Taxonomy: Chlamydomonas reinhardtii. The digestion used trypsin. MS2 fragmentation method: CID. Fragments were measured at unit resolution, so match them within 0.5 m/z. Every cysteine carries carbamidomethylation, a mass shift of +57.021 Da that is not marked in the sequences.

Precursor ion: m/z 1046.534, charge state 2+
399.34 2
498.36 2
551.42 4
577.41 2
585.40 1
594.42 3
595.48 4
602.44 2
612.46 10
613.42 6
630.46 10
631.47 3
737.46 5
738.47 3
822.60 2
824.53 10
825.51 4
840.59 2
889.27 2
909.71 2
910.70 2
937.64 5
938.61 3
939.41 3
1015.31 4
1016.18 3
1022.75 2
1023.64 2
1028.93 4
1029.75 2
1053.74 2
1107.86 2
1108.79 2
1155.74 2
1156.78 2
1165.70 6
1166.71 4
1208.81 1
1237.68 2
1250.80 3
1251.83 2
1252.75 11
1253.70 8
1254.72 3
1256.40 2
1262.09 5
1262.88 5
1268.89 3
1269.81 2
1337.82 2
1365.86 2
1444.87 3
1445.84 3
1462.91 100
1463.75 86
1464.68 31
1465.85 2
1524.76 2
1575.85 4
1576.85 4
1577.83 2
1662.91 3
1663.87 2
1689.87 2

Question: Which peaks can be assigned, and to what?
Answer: 1462.91 y12; 1463.75 y12 isotope; 1252.75 y10; 630.46 b6; 612.46 b6-H2O; 824.53 y6; 1253.70 y10 isotope; 1165.70 y9; 737.46 y5; 937.64 y7; 551.42 y4; 1576.85 y13 isotope; 1575.85 y13; 1166.71 y9 isotope; 825.51 y6 isotope; 631.47 b6 isotope; 738.47 y5 isotope; 1444.87 y12-H2O; 1662.91 y14; 1268.89 b12; 1250.80 b12-H2O; 1663.87 y14 isotope; 1022.75 b10-H2O; 1155.74 b11; 889.27 y15 2+; 1365.86 y11; 840.59 b8; 1269.81 b12 isotope; 1156.78 b11 isotope; 1337.82 b13-H2O; 822.60 b8-H2O

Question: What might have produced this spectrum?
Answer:
- TDVNSLPLSLDLSWFEQK (99%)

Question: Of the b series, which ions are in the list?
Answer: b6, b8, b11 and b12.